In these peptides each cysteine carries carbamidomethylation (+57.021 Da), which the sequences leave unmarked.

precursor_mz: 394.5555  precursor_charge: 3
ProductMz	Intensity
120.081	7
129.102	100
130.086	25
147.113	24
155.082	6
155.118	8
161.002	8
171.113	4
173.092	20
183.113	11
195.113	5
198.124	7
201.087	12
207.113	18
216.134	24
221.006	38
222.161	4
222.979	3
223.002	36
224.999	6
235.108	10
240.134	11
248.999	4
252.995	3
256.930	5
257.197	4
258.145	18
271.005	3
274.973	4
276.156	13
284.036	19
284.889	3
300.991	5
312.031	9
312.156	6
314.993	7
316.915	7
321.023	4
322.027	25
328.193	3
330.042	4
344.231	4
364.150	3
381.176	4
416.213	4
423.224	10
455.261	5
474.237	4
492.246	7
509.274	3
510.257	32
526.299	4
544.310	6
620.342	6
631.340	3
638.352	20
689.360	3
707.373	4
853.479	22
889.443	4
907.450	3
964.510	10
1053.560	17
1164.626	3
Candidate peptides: {"KAESKKSFEK": "confident"}
Theoretical neutral mass: 1180.6452 Da | Explained intensity: 50% | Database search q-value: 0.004 | Precursor neutral mass: 1180.645 Da | Cleavage: one end was not made by the enzyme | Order not shown by the fragments: A2-E3
Annotation:
- 120.081: Imm-F
- 129.102: y1-H2O
- 130.086: y1-NH3
- 147.113: y1
- 183.113: b2-NH3
- 258.145: y2-H2O
- 276.156: y2
- 312.156: b3-NH3
- 328.193: b6-NH3++
- 344.231: internal SKK
- 364.150: internal SFE
- 416.213: b4
- 423.224: y3
- 492.246: y4-H2O
- 509.274: b9-H2O++
- 510.257: y4
- 526.299: b5-H2O
- 544.310: b5
- 620.342: y5-H2O
- 638.352: y5
- 853.479: y7
- 964.510: y8-H2O
- 1053.560: y9

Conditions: Species of origin: Caenorhabditis elegans. Sample details: strain: syp-4::ha(ie29); gfp::cosa-1(meIs8); genotype: HA-tagged SYP-4, GFP-tagged COSA-1; material: meiotic nuclei from germline; time: young adult (48 hours after L1); medium: peptone-enriched nematode growth medium with E. coli OP50; treatment: bait: anti-HA antibody (SYP-4::HA); extract: anti-HA immunoprecipitation, in-gel digestion. Digestion enzyme: chymotrypsin.